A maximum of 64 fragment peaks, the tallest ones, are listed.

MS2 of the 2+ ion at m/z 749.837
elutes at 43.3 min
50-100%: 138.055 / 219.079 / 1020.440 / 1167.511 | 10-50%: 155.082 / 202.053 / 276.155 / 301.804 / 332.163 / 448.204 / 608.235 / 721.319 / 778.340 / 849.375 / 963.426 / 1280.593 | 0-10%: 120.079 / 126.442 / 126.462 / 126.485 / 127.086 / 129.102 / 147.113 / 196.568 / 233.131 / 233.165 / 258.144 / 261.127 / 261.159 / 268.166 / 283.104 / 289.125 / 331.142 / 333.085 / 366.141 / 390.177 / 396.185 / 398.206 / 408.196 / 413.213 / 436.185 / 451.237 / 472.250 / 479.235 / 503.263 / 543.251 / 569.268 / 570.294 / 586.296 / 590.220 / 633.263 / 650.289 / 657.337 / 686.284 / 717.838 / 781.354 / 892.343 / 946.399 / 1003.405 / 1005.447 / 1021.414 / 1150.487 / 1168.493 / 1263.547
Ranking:
1. AM[Oxidation]LFGNAGLC[Carbamidomethyl]GDEK (almost certain, 99%)
Matched intensity: 77% | Bond coverage: 11 of 13 | From protein: Aminopeptidase (SMACR_00380, A0A8S8ZP02) | Location: 762-775 | Observed mass: 1497.659 Da
Peak labels:
ion	m/z
b2	219.079
y10	1020.440
y11	1167.511
y7	778.340
y12	1280.593
b3	332.163
y5	608.235
y8	849.375
y9	963.426
y4	448.204
y6	721.319
y2	276.155
b2-CH4SO	155.082
internal LF-CO	233.165
immonium F	120.079
internal C[Carbamidomethyl]GD	333.085
y2-H2O	258.144
a4	451.237
y1	147.113
internal M[Oxidation]L-CO	233.131
b6-NH3	633.263
internal LF	261.159
y1-H2O	129.102
y11-NH3	1150.487
y5-H2O	590.220
y10-NH3	1003.405
internal M[Oxidation]L	261.127
b3-CH4SO	268.166
b6	650.289
internal M[Oxidation]LF	408.196
precursor-CH4SO^2	717.838
b7-CH4SO	657.337
y9-NH3	946.399
internal FGNA	390.177
b4	479.235
b6-CH4SO	586.296
internal GLC[Carbamidomethyl]	331.142

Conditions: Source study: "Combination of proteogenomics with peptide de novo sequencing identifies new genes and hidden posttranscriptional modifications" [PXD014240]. Material from Sordaria macrospora was analysed. Conditions of this sample: strain: R19027 (wild type); genotype: wild type; genome: PRJNA391581; material: mycelium; time: 7 days; medium: BMM liquid medium; method: trypsin digestion, pH 8. Proteins were digested with trypsin.